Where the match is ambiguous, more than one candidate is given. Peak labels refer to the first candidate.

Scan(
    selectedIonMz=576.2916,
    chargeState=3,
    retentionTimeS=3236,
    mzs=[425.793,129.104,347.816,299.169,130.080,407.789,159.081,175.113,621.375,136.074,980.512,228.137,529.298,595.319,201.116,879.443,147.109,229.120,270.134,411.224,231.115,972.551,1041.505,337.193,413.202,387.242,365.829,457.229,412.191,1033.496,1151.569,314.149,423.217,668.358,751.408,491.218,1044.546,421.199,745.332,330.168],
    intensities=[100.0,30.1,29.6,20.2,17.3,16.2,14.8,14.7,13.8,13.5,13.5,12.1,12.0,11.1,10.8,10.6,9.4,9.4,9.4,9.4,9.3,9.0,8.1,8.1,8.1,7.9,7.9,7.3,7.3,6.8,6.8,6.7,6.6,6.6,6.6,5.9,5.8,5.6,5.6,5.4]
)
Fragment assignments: 136.074 immonium Y; 228.137 b2+; 299.169 b3+; 411.224 y3+; 751.408 y7-H2O+
Putative peptide: LNAMVTNVDATSVTYK
Confidence: 60%
Other possibilities: something else 40%

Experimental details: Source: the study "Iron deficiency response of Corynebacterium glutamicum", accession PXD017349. Origin (species): Corynebacterium glutamicum ATCC 13032. Experimental condition: strain: ATCC 13032; genotype: wild type; material: cells; medium: glucose minimal medium; time: late exponential phase; treatment: regular iron; dose: 36 µM iron. Protease: trypsin. Acquired on TripleTOF 6600.